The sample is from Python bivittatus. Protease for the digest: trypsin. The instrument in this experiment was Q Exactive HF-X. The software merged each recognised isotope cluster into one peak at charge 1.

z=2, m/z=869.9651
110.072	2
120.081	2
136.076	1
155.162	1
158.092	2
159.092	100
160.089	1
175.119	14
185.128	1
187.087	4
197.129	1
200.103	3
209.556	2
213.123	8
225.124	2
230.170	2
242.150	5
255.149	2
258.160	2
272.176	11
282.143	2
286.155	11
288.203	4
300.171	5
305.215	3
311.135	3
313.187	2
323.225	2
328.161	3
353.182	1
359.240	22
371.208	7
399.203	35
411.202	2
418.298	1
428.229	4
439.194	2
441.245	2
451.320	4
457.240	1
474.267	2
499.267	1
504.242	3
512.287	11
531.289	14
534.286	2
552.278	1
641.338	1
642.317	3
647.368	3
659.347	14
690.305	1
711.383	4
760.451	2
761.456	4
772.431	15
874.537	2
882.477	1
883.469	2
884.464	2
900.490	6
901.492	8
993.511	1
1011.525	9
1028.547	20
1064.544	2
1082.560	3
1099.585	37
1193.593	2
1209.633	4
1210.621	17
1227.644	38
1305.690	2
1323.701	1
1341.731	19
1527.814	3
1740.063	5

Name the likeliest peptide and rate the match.
(+42.01)-AVWIQAQQLQGDALR
Confidence: secure, 99%

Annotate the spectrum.
159.092 immonium W
1227.644 y11+
1099.585 y10+
399.203 b3+
359.240 y3+
1028.547 y9+
1210.621 y11-NH3+
772.431 y7+
531.289 y5+
175.119 y1+
659.347 y6+
512.287 b4+
272.176 internal-WI-CO
286.155 internal-VW
1011.525 y9-NH3+
213.123 b2+
371.208 a3+
900.490 y8+
242.150 internal-IQ
300.171 internal-WI
1209.633 y11-H2O+
288.203 y2+
711.383 b6+
428.229 internal-WIQ
328.161 internal-QAQ
1082.560 y10-NH3+
642.317 y6-NH3+
200.103 internal-QA
474.267 y4+
313.187 internal-IQA
258.160 internal-VW-CO
884.464 y8-NH3+ iso1
883.469 y8-NH3+
158.092 y1-NH3+
441.245 internal-IQAQ
1323.701 y12-NH3+
457.240 y4-NH3+
499.267 internal-WIQA
641.338 y6-H2O+
882.477 y8-H2O+
185.128 a2+

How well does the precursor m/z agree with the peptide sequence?
With a calculated m/z of 869.9654, the error comes to -0.3 ppm.

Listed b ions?
b2, b3, b4 and b6.

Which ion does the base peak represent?
The peak at m/z 159.092 is the ion immonium W, which here means the immonium ion of tryptophan.